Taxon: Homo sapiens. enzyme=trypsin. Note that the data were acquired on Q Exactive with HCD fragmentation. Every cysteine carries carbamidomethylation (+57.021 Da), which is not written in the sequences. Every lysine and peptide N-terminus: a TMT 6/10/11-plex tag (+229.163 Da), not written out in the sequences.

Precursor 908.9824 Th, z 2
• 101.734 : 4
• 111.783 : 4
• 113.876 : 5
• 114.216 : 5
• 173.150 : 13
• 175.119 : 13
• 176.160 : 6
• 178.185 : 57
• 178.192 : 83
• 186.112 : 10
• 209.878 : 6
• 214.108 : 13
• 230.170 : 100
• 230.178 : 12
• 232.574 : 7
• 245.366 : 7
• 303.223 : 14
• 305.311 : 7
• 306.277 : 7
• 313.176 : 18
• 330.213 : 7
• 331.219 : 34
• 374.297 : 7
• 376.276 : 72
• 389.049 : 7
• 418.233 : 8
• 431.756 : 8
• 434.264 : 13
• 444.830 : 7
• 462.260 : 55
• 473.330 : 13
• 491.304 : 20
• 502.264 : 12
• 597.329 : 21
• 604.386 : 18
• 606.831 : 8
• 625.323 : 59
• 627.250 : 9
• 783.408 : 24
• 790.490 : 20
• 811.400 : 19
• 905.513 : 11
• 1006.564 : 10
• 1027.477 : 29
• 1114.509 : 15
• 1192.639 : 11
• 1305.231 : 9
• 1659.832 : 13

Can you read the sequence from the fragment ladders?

The neutral mass is 1815.950 Da for the 2+ precursor at m/z 908.9824.

y ladder as read from the C-terminus, with water plus a proton (19.018) as the base:
y1 376.276: +357.258 = K(+229.16)
y2 491.304: +115.028 = D
y3 604.386: +113.082 = L/I
y5 790.490: +186.104 = a mass that would fit S + V
y6 905.513: +115.023 = D
y7 1006.564: +101.051 = T
y8 1192.639: +186.075 = W
Final y -> MH+: 624.32 = an unresolved gap

b ladder, starting at 1.007 for a proton, read from the N-terminus:
b1 331.219: +330.212 = T with the terminal +229.16
b2 462.260: +131.041 = M
b3 625.323: +163.063 = Y
b4 811.400: +186.077 = W
b6 1027.477: +216.077 = a mass that would fit D + T, or E + S
b7 1114.509: +87.032 = S

b 1114.509 plus y 604.386 differs from the neutral mass plus two protons by 99.07 = V

Peptide: TMYWTDSVLDK | calculated mass: 1815.948 Da. Caveat: nothing in these steps tells L from I.

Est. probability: 99%
Assigned peaks:
230.17: cleaved tag
376.28: y(1)
625.32: b(3)
462.26: b(2)
331.22: b(1)
1027.48: b(6)
783.41: a(4)
597.33: a(3)
790.49: y(5)
491.30: y(2)
811.40: b(4)
604.39: y(3)
1114.51: b(7)
303.22: a(1)
434.26: a(2)
905.51: y(6)
1192.64: y(8)
1006.56: y(7)